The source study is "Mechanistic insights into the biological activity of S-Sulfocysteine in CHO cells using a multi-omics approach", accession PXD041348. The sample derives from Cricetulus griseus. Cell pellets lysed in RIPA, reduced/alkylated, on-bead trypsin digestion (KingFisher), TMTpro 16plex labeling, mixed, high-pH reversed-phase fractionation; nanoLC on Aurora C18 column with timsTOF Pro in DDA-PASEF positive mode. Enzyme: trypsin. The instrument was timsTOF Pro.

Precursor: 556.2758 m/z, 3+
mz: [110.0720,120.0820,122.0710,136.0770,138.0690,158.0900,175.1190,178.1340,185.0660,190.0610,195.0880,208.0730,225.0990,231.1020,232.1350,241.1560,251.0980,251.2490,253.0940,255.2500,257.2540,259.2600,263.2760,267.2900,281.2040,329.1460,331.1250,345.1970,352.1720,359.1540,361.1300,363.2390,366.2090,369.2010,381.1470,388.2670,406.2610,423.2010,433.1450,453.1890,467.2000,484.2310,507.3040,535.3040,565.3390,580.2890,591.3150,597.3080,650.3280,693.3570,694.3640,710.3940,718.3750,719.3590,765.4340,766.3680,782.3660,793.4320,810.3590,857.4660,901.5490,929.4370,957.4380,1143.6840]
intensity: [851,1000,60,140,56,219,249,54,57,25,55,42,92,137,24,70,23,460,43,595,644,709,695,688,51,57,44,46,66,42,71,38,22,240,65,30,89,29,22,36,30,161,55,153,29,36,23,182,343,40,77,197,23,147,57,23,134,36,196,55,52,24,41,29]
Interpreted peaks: 110.0720 (imm(H)) | 120.0820 (imm(F)) | 158.0900 (y1-17) | 175.1190 (y1) | 195.0880 (internal HG) | 225.0990 (internal DH-28) | 253.0940 (internal DH) | 352.1720 (y3-17) | 369.2010 (y3) | 406.2610 (b1) | 423.2010 (internal LDHG) | 467.2000 (y4-17) | 484.2310 (y4) | 507.3040 (a2) | 535.3040 (b2) | 580.2890 (y5-17) | 597.3080 (y5) | 650.3280 (b3) | 693.3570 (y6-17) | 710.3940 (y6) | 782.3660 (a4) | 810.3590 (b4) | 857.4660 (y7) | 929.4370 (a5) | 957.4380 (b5)
Candidates:
#1 [+304.2071]-TEDC[+57.0215]FILDHGR | 99%
Elemental formula: C65[13C]7H112N18[15N]2O23S
Calculated monoisotopic mass: 1665.8105 Da
Error: -3.0 ppm
Bond coverage: 9 of 10
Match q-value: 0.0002
Observed mass: 1665.806 Da
Residues whose order the peaks leave open: H9-G10